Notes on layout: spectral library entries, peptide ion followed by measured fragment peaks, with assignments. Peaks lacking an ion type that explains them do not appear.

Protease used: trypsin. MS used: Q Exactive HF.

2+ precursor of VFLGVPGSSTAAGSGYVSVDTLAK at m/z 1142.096
120.081 | 0.707 = Imm-F
129.102 | 0.554 = y1-H2O
130.087 | 0.167 = y1-NH3
136.076 | 0.413 = Imm-Y
155.081 | 0.245 = int(PG)
171.114 | 0.150 = int(LG)
218.150 | 0.349 = y2
219.148 | 0.664 = a2
233.166 | 0.213 = int(FL-CO)
242.113 | 0.287 = int(PGS)
247.145 | 0.988 = b2
261.159 | 0.369 = int(FL)
270.182 | 0.420 = int(LGV)
318.180 | 0.693 = int(FLG)
329.146 | 0.152 = int(PGSS)
360.228 | 0.215 = b3
389.255 | 0.749 = a4
414.274 | 0.257 = y4-H2O
417.249 | 1.000 = b4
432.283 | 0.302 = y4
488.325 | 0.281 = a5
516.322 | 0.135 = b5
547.308 | 0.290 = y5
733.409 | 0.494 = y7
832.470 | 0.304 = y8
1052.560 | 0.160 = y10
1196.616 | 0.487 = y12
1267.664 | 0.236 = y13
1749.866 | 0.162 = y19-H2O
1767.895 | 0.583 = y19
Assignment confidence: 99%

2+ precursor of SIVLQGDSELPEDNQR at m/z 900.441
173.128 | 0.634 = a2
175.120 | 0.254 = y1
185.165 | 0.218 = int(IV-CO)
201.123 | 1.000 = b2
213.160 | 0.156 = int(IV)
227.104 | 0.080 = int(PE)
242.148 | 0.146 = int(LQ)
282.182 | 0.074 = b3-H2O
300.192 | 0.749 = b3
301.117 | 0.075 = int(QGD)
417.221 | 0.412 = y3
532.247 | 0.132 = y4
758.342 | 0.989 = y6
871.427 | 0.225 = y7
1087.494 | 0.260 = y9
1259.551 | 0.409 = y11
1370.574 | 0.189 = y12-NH3
1387.597 | 0.115 = y12
Assignment confidence: 99%

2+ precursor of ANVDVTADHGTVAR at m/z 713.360
158.092 | 0.138 = a2
169.062 | 0.244 = b2-NH3
173.128 | 0.093 = int(VT-CO)
175.119 | 0.256 = y1
186.088 | 1.000 = b2
187.108 | 0.147 = int(VD-CO)
201.124 | 0.134 = int(VT)
215.102 | 0.095 = int(VD)
240.134 | 0.297 = int(GTV-H2O)
258.143 | 0.073 = int(GTV)
285.157 | 0.144 = b3
329.145 | 0.084 = int(NVD)
400.183 | 0.185 = b4
503.295 | 0.309 = y5
640.352 | 0.915 = y6
755.380 | 0.172 = y7
927.463 | 0.595 = y9
1141.554 | 0.379 = y11
Assignment confidence: 99%

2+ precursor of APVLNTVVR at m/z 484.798
141.102 | 0.436 = a2
158.093 | 0.088 = y1-NH3
169.097 | 0.528 = b2
175.119 | 0.477 = y1
257.161 | 0.070 = y2-NH3
268.166 | 0.135 = b3
274.189 | 0.089 = y2
297.156 | 0.068 = int(NTV-H2O)
310.211 | 0.071 = int(PVL)
311.171 | 0.072 = int(LNT-H2O)
315.165 | 0.067 = int(NTV)
329.185 | 0.054 = int(LNT)
474.304 | 0.128 = y4
571.317 | 0.100 = y5-NH3
588.348 | 0.459 = y5
684.403 | 0.086 = y6-NH3
701.431 | 1.000 = y6
800.499 | 0.591 = y7
Assignment confidence: 99%

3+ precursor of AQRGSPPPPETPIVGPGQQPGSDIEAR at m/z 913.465
155.080 | 0.076 = int(GP)
175.119 | 0.192 = y1
183.149 | 0.313 = int(PI-CO)
195.112 | 0.103 = int(PP)
199.107 | 0.087 = int(TP)
211.144 | 0.236 = int(PI)
226.119 | 0.081 = int(QP)
229.130 | 0.093 = y2-NH3
246.155 | 0.205 = y2
283.139 | 0.208 = int(PGQ)
340.160 | 0.156 = int(GPGQ)
347.684 | 0.243 = b7²⁺
396.211 | 0.140 = b8²⁺
411.200 | 0.126 = int(PGQQ)
482.247 | 0.097 = b5-H2O
488.284 | 0.304 = y4
500.257 | 0.308 = b5
597.309 | 0.090 = b6
694.361 | 0.187 = b7
747.363 | 0.095 = y7
774.396 | 0.097 = b8-NH3
844.414 | 1.000 = y8
954.464 | 0.081 = y9-H2O
955.455 | 0.121 = y9-NH3
972.472 | 0.204 = y9
1017.497 | 0.225 = b10
1090.564 | 0.108 = a11
1100.530 | 0.151 = y10
1118.548 | 0.282 = b11
1157.546 | 0.134 = y11
1254.611 | 0.300 = y12
1300.693 | 0.111 = a13
1311.636 | 0.468 = y13
1328.705 | 0.109 = b13
1399.757 | 0.162 = a14
1410.683 | 0.116 = y14
1411.687 | 0.120 = y14 isotope
1427.752 | 0.099 = b14
1620.816 | 0.087 = y16
Assignment confidence: 99%

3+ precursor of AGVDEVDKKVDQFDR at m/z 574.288
120.081 | 0.356 = Imm-F
129.066 | 0.194 = b2
158.092 | 0.162 = y1-NH3
175.119 | 1.000 = y1
228.133 | 0.190 = b3
272.123 | 0.177 = int(GVD)
344.145 | 0.163 = int(VDE)
401.166 | 0.128 = int(GVDE)
437.211 | 0.152 = y3
471.289 | 0.144 = int(VDKK)
518.283 | 0.240 = y8²⁺
565.271 | 0.757 = y4
680.299 | 0.720 = y5
689.850 | 0.112 = y11²⁺
747.359 | 0.194 = y12²⁺
779.369 | 0.951 = y6
907.464 | 0.703 = y7
1035.554 | 0.227 = y8
1150.579 | 0.260 = y9
Assignment confidence: 99%